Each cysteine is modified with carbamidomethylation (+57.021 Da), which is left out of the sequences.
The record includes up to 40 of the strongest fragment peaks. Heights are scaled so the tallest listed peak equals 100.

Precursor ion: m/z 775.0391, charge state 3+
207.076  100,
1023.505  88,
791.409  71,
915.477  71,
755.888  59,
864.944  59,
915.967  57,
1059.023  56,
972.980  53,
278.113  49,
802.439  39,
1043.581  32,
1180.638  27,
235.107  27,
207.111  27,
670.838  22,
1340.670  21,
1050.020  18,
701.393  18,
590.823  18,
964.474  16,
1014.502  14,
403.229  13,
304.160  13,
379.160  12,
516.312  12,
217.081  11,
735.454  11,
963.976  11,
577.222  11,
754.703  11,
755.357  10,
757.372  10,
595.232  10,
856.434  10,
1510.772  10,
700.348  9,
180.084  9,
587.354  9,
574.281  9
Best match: (carb)-YATDTFAGLCHQLTNALVER - 99%
Mods: carbamylation on the N-terminus
Elemental formula: C100H155N29O33S
Theoretical neutral mass: 2322.1063 Da
Backbone bonds with an ion: 15 of 19
Source protein: COP9 signalosome complex subunit 3 (COPS3, Q9UNS2)
Protein positions: 95-114
Residues whose order the peaks leave open: D4-T5, G8-L9, Q12-L13, E19-R20
Explained peaks:
207.08 b1
217.08 internal TD
278.11 b2
304.16 y2
379.16 b3
403.23 y3
516.31 y4
577.22 b5-H2O
587.35 y5
590.82 y10++
595.23 b5
670.84 y11++
701.39 y6
755.89 y13++
791.41 y14++
802.44 y7
856.43 y15-NH3++
864.94 y15++
963.98 y17-H2O++
964.47 y17-NH3++
972.98 y17++
1014.50 y18-H2O++
1023.51 y18++
1043.58 y9
1050.02 y19-H2O++
1059.02 y19++
1180.64 y10
1340.67 y11
1510.77 y13

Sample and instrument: Source organism: Homo sapiens. Sample details: strain: BT-474; material: cultured breast cancer cells; extract: full proteome, hydrophilic strong anion exchange fractionation; fraction: 13. Digest: trypsin. Fragmentation was done with HCD.